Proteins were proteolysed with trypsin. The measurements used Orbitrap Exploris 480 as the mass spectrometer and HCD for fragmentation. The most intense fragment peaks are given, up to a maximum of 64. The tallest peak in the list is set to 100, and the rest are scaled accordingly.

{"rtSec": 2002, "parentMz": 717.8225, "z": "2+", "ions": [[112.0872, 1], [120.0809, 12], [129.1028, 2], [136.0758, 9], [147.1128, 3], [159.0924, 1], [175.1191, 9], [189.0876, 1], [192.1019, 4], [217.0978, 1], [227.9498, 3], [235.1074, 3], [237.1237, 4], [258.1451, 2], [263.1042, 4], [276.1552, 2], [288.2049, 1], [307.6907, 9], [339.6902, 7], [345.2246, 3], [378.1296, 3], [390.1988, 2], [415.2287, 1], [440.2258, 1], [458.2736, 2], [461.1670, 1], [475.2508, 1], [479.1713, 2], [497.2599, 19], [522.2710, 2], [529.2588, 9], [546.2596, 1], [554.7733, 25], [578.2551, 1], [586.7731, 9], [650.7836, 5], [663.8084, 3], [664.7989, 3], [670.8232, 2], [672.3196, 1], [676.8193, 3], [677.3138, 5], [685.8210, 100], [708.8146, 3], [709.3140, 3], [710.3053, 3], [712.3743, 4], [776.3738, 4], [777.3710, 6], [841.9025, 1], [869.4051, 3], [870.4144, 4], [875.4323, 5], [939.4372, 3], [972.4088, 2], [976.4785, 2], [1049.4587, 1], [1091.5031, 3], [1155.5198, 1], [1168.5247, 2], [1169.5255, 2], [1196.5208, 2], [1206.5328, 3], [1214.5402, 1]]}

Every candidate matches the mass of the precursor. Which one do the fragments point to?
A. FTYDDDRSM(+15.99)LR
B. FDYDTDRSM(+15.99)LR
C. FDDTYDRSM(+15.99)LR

C: FDDTYDRSM(+15.99)LR. Matched b and y ions per candidate: 4 for A, 6 for B and 8 for C.

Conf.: firm
Assignments: y1 at 175.1191; y2 at 288.2049; y4 at 522.2710; y5 2+ at 339.6902; y8 2+ at 529.2588; y9 2+ at 586.7731; b2 at 263.1042; b3 at 378.1296; y4-CH4SO at 458.2736; y5-CH4SO 2+ at 307.6907; y6-NH3 at 776.3738; y7-NH3 at 939.4372; y8-CH4SO 2+ at 497.2599; y9-NH3 at 1155.5198; y9-CH4SO 2+ at 554.7733; y9-NH3 2+ at 578.2551; b4-H2O at 461.1670; b10-CH4SO at 1196.5208; a2 at 235.1074; precursor-CH4SO 2+ at 685.8210; precursor-H2O 2+ at 708.8146; precursor-NH3 2+ at 709.3140; immonium R-NH3 at 112.0872; immonium F at 120.0809; immonium Y at 136.0758